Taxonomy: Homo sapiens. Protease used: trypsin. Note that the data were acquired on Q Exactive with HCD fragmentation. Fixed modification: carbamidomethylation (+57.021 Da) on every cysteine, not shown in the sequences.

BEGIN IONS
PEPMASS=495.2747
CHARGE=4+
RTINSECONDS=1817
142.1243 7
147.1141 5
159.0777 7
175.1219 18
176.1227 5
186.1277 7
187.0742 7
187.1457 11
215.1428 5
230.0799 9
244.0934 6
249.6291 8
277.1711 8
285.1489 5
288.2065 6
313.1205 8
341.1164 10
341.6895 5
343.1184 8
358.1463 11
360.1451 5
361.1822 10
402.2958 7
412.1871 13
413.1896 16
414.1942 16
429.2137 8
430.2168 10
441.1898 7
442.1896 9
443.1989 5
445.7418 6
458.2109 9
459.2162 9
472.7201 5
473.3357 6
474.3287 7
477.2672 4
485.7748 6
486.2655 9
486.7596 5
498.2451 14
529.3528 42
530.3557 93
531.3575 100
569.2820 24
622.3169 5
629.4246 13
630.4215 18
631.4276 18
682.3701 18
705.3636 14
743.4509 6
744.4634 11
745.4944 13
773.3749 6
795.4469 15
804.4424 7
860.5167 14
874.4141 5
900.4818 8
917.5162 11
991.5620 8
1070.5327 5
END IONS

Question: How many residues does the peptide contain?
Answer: Residue count: 18.

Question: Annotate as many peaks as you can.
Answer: 175.1219 = y1 +R | 361.1822 = y3 +GE | 498.2451 = y4 +H | 249.6291 = y4 2+ | 569.2820 = y5 +A | 285.1489 = y5 2+ | 682.3701 = y6 +L | 341.6895 = y6 2+ | 795.4469 = y7 +L | 991.5620 = y9 +PV | 622.3169 = y17 3+ | 215.1428 = b2 +IT | 187.1457 = a2

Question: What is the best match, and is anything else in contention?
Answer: ITGFQTHTTPVLLAHGER, probability 99%

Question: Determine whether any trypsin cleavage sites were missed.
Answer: It has none.

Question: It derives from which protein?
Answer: 26S proteasome non-ATPase regulatory subunit 2 (PSMD2, Q13200), residues 862 to 879.